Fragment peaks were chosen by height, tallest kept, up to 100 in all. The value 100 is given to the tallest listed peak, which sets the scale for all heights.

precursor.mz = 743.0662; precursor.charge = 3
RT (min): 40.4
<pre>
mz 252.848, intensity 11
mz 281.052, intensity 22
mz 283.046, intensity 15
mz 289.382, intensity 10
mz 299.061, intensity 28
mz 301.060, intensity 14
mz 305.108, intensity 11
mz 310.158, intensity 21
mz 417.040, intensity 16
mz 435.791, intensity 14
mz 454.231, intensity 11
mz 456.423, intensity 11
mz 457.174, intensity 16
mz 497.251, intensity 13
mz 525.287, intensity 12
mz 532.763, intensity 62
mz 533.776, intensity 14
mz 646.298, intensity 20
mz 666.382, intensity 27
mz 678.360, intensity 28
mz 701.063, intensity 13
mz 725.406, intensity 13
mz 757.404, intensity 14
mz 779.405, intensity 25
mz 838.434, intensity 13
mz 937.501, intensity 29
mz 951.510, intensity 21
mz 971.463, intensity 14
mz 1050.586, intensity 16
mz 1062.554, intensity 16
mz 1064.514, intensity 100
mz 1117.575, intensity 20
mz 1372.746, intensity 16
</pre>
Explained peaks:
* 454.231 = internal PVDAA
* 532.763 = y10(2+)
* 666.382 = b7
* 678.360 = y6
* 779.405 = y7
* 937.501 = b10
* 1050.586 = b11
* 1064.514 = y10
Assignment: VPVDAAIVDGLLPGMTGADFIR, 0.90
Mods: none; Elemental formula: C100H163N25O30S; Theoretical neutral mass: 2226.1718 Da; Cleavages seen: 6 of 21; Residues whose order the peaks leave open: V1-I7, V8-G10, P13-M15, G17-R22

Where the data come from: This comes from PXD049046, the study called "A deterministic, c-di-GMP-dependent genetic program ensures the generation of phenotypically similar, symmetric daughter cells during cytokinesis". Species of origin: Myxococcus xanthus. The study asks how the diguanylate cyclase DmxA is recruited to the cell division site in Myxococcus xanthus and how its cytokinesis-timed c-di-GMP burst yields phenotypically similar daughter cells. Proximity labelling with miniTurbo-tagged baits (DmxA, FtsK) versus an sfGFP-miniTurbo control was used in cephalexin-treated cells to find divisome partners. The sample: material: cells; treatment: biotin 100 µM and cephalexin 35 µg/ml; time: 4 h; medium: 1% CTT liquid medium; extract: streptavidin enrichment of biotinylated proteins, on-bead tryptic digest. The protease here was trypsin. The fragmentation method was HCD, and the measurements were made on Orbitrap Exploris 480.